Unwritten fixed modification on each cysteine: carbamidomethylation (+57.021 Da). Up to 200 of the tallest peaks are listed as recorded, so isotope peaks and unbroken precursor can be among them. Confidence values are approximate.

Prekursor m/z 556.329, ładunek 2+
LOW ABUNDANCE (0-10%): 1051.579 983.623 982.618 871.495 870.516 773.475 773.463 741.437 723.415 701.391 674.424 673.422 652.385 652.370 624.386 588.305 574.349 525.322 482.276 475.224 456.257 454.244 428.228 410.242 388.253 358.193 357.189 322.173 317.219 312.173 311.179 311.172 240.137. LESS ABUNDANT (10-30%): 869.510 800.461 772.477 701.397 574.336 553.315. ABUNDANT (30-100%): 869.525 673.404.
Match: ELPVVWAVAK (secure, 99%)
PTMs: none
Formula: C54H86N12O13
Calculated monoisotopic mass: 1110.6437 Da
Explained intensity: 67%
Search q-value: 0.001
Residues the ladder does not order: V8-K10
Matched peaks:
  869.525 y8+
  673.404 y6+
  574.336 y5+
  772.477 y7+
  553.315 internal PVVWA
  773.475 y7+ isotope
  388.253 y4+
  652.385 internal PVVWAV
  482.276 internal PVVW
  982.618 y9+
  983.623 y9+ isotope
  428.228 internal WAVA
  317.219 y3+
  322.173 b3-H2O+

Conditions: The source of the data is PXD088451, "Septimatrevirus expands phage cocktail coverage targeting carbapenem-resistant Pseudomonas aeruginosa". The digestion used trypsin. For these measurements the instrument was timsTOF HT.